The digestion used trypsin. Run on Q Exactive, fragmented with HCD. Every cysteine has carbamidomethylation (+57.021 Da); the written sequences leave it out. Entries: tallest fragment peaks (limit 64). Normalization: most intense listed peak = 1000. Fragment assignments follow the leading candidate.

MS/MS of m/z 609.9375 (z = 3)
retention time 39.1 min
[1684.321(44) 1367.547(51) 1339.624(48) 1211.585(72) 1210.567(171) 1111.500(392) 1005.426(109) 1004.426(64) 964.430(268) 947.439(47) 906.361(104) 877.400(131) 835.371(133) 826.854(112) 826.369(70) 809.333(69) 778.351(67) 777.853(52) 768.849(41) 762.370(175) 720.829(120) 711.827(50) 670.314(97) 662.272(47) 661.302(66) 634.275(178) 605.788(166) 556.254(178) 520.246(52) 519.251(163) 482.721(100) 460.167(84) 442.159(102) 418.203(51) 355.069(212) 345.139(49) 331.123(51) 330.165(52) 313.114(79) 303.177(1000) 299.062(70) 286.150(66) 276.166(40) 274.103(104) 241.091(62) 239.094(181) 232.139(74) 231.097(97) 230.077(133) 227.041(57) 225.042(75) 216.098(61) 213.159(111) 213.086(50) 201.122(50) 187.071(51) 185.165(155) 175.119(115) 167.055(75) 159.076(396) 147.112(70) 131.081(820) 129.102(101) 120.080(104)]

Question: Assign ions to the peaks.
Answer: 120.080 Imm-F, 131.081 a2, 159.076 b2, 175.119 y1, 187.071 internal AD, 213.086 internal TE-H2O, 216.098 internal NT, 230.077 internal DN, 231.097 internal TE, 274.103 b3, 286.150 y2-NH3, 303.177 y2, 313.114 internal DNT-H2O, 330.165 internal TEV, 331.123 internal DNT, 345.139 internal NTE, 418.203 y3, 460.167 internal DNTE, 482.721 y8^2, 519.251 y4, 556.254 y9^2, 605.788 y10^2, 634.275 y5, 661.302 y11-H2O^2, 670.314 y11^2, 711.827 y12-H2O^2, 720.829 y12^2, 762.370 y6, 768.849 y13-H2O^2, 777.853 y13^2, 778.351 y13^2+i, 826.369 y14-H2O^2, 826.854 y14-NH3^2, 835.371 y14^2, 877.400 y7, 964.430 y8, 1111.500 y9, 1210.567 y10, 1339.624 y11

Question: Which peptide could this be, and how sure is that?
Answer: SADNTEVFSDKDTDQR
Estimated probability: 99%